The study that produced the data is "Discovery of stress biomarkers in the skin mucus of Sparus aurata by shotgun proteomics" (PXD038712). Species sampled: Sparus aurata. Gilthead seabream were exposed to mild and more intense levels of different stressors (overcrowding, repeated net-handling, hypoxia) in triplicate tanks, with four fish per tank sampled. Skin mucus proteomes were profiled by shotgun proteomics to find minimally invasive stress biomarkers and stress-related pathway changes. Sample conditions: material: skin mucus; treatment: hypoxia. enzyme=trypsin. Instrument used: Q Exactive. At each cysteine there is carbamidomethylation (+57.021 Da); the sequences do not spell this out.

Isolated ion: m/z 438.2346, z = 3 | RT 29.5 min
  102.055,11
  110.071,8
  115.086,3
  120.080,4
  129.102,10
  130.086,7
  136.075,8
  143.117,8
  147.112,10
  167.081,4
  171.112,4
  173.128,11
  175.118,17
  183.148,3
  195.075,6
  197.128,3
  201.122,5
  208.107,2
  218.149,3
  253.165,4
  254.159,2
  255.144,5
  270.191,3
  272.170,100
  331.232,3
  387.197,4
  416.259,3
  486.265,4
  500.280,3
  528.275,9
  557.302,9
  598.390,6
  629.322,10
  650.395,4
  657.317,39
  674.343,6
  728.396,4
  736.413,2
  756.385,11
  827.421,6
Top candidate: IREEEVAVDPR
ID confidence: 0.99
Modifications: none
Formula: C55H93N17O20
Bond coverage: 8 of 10
Organism: Sparus aurata
Order not fixed by the main ion series: I1-R2
Peak labels:
  102.055,11 = E immonium
  110.071,8 = ?
  115.086,3 = ?
  120.080,4 = ?
  129.102,10 = ?
  130.086,7 = ?
  136.075,8 = ?
  143.117,8 = int(VA-28)
  147.112,10 = ?
  167.081,4 = ?
  171.112,4 = int(VA)
  173.128,11 = ?
  175.118,17 = y1
  183.148,3 = ?
  195.075,6 = ?
  197.128,3 = ?
  201.122,5 = ?
  208.107,2 = ?
  218.149,3 = ?
  253.165,4 = b2-17
  254.159,2 = y2-18
  255.144,5 = y2-17
  270.191,3 = b2
  272.170,100 = y2
  331.232,3 = ?
  387.197,4 = y3
  416.259,3 = ?
  486.265,4 = y4
  500.280,3 = a4
  528.275,9 = b4
  557.302,9 = y5
  598.390,6 = ?
  629.322,10 = a5
  650.395,4 = ?
  657.317,39 = b5
  674.343,6 = ?
  728.396,4 = ?
  736.413,2 = ?
  756.385,11 = b6
  827.421,6 = b7